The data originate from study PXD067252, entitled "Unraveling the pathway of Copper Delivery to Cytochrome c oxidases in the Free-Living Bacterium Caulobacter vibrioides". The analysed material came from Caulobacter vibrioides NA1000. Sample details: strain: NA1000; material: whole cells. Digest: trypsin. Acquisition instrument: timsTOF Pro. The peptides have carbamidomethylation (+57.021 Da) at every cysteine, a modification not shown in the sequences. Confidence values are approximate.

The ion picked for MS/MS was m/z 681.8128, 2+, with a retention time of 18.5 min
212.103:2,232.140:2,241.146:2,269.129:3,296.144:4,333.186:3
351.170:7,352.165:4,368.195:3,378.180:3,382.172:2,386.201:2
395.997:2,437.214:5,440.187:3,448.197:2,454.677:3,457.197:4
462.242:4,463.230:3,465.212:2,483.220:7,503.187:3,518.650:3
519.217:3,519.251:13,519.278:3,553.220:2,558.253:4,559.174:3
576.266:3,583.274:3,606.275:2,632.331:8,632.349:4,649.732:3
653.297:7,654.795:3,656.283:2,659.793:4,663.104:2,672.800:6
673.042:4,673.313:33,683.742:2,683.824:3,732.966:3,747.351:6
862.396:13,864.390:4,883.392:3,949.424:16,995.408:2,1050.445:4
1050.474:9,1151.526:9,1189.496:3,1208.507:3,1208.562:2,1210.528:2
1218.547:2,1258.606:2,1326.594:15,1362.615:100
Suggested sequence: GPGTTSDDLGETGR
How sure: high
Other possibilities: n/a
Modified residues: none | Matched intensity: 53% | Bonds covered: 11 of 13 | Measured neutral mass: 1361.611 Da | Residues whose order the peaks leave open: G10-E11, G13-R14
Fragment matches: y2 = 232.14, y3 = 333.19, y5 = 519.25, y6 = 632.33, y7 = 747.35, y8 = 862.40, y9 = 949.42, y10 = 1050.47, y11 = 1151.53, y11++ = 576.27, y12 = 1208.56, y13++ = 653.30, b3 = 212.10, b6-H2O = 483.22, b10-H2O = 883.39, parent-H2O++ = 672.80, parent = 1362.62